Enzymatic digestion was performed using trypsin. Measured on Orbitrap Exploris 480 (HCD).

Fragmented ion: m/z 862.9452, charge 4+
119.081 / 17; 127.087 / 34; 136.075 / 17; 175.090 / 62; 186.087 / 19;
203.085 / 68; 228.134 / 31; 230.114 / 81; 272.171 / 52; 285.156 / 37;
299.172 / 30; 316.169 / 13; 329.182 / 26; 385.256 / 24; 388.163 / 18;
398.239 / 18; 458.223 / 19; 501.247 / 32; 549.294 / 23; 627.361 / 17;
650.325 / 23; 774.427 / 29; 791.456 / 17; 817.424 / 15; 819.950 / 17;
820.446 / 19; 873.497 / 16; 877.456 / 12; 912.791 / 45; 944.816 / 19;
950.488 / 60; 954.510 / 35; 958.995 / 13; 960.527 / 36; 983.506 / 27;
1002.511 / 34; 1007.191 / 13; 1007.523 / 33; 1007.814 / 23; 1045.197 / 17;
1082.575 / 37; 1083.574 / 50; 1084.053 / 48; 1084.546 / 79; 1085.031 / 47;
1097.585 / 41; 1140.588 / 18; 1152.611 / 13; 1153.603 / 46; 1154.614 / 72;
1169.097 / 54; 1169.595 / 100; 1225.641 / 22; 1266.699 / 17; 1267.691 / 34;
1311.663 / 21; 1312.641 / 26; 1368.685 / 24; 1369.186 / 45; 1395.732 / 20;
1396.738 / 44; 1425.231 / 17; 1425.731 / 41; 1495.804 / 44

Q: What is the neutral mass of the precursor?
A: The m/z less the proton mass (1.00728), all multiplied by 4, is 3447.752 Da.

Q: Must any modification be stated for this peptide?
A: The answer is no.

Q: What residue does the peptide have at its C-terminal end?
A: R, arginine.

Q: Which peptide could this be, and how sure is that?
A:
1. AMINAVLNGDLGLYSYDKYHIHSVFGVAQPR - confident, 99%

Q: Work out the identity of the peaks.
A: 136.08 imm. Y | 175.09 a2 | 186.09 int NA | 203.09 b2 | 228.13 int IN | 272.17 y2 | 285.16 int NAV | 299.17 int INA | 316.17 b3 | 398.24 int INAV | 501.25 b5 | 549.29 y10^2 | 627.36 y6 | 774.43 y7 | 817.42 y21^3 | 819.95 y14^2 | 820.45 y14^2 M+1 | 873.50 y8 | 877.46 y15^2 | 912.79 y24^3 | 950.49 y25^3 | 959.00 y16^2 | 960.53 y9 | 983.51 y26^3 | 1002.51 y17^2 | 1007.19 y27^3 | 1007.52 y27^3 M+1 | 1045.20 y28^3 | 1084.05 y18^2 | 1084.55 y18^2 M+1 | 1097.59 y10 | 1140.59 y19^2 | 1169.10 y20^2 | 1169.60 b12 | 1225.64 y21^2 | 1311.66 y23^2 | 1368.69 y24^2 | 1369.19 y24^2 M+1 | 1425.23 y25^2 | 1425.73 y25^2 M+1
Looks chimeric with: TQVELAQYEYLLPR [z=2] - 230.11 b2 | 329.18 b3 | 385.26 y3 | 458.22 b4 | 1152.61 y9